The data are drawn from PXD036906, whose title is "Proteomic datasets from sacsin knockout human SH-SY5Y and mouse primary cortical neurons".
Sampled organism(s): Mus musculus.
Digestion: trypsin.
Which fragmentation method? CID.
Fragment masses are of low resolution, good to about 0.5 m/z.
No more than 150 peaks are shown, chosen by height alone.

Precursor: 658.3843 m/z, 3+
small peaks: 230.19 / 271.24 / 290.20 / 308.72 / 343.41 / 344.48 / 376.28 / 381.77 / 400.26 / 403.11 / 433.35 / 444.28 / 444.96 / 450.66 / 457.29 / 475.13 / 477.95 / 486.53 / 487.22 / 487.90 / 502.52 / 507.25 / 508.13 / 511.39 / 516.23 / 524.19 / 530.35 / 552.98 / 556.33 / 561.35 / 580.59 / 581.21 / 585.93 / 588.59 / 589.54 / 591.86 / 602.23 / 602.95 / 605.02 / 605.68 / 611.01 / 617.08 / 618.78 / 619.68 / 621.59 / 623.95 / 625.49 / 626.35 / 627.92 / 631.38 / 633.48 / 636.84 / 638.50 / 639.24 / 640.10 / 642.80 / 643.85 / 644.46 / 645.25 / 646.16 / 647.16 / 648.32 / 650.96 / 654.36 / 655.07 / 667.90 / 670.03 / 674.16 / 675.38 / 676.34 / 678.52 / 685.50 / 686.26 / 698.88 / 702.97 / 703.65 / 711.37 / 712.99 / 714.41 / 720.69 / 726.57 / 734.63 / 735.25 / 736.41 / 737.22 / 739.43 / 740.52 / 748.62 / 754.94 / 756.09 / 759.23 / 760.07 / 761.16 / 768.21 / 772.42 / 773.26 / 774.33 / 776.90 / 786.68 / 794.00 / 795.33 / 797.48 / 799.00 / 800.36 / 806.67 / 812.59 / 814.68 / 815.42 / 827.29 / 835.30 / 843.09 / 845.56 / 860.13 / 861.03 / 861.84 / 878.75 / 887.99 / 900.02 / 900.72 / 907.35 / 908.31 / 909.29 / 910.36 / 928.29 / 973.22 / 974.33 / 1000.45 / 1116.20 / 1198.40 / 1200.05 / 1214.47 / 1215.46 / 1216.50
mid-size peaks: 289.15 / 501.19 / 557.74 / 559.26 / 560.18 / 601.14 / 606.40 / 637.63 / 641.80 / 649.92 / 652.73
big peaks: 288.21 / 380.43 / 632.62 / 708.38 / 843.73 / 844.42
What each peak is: 288.21 y2+, 559.26 y5+, 380.43 b3++, 501.19 b5++, 557.74 b6++, 601.14 b7++, 708.38 b9++, 843.73 b12++, 900.02 b13++, 641.80 b8-H2O++ or b8-NH3++, 652.73 p-H2O+++
Sequence: [TMT6plex]-K[TMT6plex]GDQILSVN[Deamidated]GVDLR
Estimated confidence: high, 98%
Molecular formula: C80[13C]8H151N21[15N]2O27 | Theoretical neutral mass: 1972.1359 Da | Mass error: -2.4 ppm | Intensity explained: 41% | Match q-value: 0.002 | Source protein: Disks large homolog 4 (Dlg4, Q62108) | Residues: 355-368 | Species: Mus musculus | Order taken from the database: K1-D3, Q4-I5, V8-N9, G10-D12